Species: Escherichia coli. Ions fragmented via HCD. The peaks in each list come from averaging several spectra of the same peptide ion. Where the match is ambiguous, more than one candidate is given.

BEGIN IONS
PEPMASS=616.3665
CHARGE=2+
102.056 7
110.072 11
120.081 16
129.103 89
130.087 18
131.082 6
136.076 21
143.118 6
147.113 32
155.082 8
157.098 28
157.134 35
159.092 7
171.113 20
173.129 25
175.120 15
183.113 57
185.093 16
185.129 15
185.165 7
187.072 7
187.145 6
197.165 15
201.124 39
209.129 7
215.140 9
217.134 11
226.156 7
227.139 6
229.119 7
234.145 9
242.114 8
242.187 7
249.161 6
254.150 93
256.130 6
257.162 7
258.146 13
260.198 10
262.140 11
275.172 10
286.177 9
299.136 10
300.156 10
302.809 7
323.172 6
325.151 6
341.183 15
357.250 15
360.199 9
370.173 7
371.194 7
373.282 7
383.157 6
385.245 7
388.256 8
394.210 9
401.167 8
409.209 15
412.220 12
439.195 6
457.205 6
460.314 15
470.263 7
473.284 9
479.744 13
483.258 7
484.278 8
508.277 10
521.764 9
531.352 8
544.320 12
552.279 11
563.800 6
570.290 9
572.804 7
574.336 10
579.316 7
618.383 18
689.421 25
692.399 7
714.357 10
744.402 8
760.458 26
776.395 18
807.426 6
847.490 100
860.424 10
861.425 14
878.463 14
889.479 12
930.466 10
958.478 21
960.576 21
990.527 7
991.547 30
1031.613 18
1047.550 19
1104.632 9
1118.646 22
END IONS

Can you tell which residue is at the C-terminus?
K, that is, lysine.

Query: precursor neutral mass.
First m/z − 1.00728, then × 2: 1230.718 Da.

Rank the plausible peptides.
ISAISAASASLLK
Confidence: 0.99

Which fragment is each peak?
129.103  y1-H2O
130.087  y1-NH3
147.113  y1
173.129  a2
183.113  b2-H2O
201.124  b2
242.187  y2-H2O
254.150  b3-H2O
260.198  y2
357.250  a4
373.282  y3
385.245  b4
460.314  y4
531.352  y5
618.383  y6
689.421  y7
760.458  y8
847.490  y9
960.576  y10
1031.613  y11
1118.646  y12

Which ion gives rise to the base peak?
m/z 847.490, ion y9, the last 9 residues (SAASASLLK), charge 1+.

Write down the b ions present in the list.
b2 and b4.

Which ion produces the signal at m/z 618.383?
The m/z 618.383 peak is y6, meaning the last 6 residues (SASLLK), charge 1+.